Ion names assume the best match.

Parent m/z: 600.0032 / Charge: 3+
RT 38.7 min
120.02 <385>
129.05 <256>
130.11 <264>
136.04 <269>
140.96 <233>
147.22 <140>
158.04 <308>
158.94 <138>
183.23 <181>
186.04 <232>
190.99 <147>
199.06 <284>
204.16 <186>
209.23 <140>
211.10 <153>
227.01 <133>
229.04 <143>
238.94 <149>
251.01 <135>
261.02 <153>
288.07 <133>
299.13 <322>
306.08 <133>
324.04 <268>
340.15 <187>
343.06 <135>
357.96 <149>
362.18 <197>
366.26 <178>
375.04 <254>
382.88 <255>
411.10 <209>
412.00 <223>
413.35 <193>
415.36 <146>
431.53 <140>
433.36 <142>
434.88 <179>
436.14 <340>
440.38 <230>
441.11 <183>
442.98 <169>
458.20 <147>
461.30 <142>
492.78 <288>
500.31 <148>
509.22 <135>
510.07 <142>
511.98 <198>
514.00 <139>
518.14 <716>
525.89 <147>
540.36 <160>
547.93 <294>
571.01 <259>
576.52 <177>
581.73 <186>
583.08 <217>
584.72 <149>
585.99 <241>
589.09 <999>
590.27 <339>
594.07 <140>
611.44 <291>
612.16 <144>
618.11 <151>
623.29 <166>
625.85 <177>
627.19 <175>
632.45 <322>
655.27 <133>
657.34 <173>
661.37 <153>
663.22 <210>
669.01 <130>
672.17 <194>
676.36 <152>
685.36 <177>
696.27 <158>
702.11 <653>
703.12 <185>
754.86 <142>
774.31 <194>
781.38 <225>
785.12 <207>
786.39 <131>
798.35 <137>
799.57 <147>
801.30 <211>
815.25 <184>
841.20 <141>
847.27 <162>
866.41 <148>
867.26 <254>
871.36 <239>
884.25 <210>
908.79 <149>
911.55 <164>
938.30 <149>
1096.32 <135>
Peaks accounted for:
204.16,y2
362.18,y4
461.30,y5
518.14,y6
589.09,y7
702.11,y8
815.25,y9
299.13,b3
412.00,b4
884.25,b8
1096.32,b10
158.04,a2
186.04,b2 or y2-H2O
594.07,precursor-H2O^3
590.27,y7 M+1
703.12,y8 M+1
Top candidate: NALLDVEEVLLAGVGTGK (99%)
Theoretical neutral mass: 1796.9884 Da | Precursor error: -0.3 ppm | Cleavages seen: 10 of 17 | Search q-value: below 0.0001 | Order taken from the database: N1-L3, D5-E8, G15-T16, G17-K18

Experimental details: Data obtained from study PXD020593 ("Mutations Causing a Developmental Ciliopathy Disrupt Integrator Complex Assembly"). The study covers Drosophila melanogaster and Homo sapiens. Recorded for this sample: strain: S2. The peptides result from digestion with trypsin. For these measurements the instrument was Orbitrap Fusion. Expect fragment mass errors of up to 0.5 m/z.